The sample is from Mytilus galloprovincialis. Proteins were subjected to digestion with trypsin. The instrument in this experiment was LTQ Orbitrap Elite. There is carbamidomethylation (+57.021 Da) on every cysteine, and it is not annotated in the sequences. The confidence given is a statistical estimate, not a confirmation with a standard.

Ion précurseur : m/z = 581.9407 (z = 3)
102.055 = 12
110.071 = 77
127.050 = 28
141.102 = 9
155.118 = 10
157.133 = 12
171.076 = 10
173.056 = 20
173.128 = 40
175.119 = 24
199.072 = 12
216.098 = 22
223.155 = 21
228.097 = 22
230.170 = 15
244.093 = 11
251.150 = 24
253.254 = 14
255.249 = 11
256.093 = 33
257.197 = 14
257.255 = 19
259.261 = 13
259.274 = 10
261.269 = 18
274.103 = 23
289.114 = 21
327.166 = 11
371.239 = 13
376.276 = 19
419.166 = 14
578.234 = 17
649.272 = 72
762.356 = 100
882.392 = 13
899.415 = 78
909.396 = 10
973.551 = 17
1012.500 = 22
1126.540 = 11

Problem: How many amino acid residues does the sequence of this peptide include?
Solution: The peptide is 16 residues long.

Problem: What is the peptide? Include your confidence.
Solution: GDTVGSTNLHLACNER
Reliability: almost certain, 99%

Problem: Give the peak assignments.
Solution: 102.055 = Imm-E | 110.071 = Imm-H | 173.056 = b2 | 175.119 = y1 | 216.098 = int TN | 223.155 = int LH-CO | 244.093 = int NE | 251.150 = int LH | 256.093 = b3-H2O | 274.103 = b3 | 578.234 = y4 | 649.272 = y5 | 762.356 = y6 | 882.392 = y7-NH3 | 899.415 = y7 | 1012.500 = y8 | 1126.540 = y9

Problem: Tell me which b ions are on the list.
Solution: b2 and b3.

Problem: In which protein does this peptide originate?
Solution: Neurexin (MGAL_10B013425, A0A8B6FDZ2), residues 247 to 262.

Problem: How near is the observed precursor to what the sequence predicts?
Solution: theoretical_mz=581.9408; error=-0.2 ppm.

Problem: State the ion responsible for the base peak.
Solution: The ion at m/z 762.356 is y6, corresponding to the last 6 residues (LACNER), charge 1+.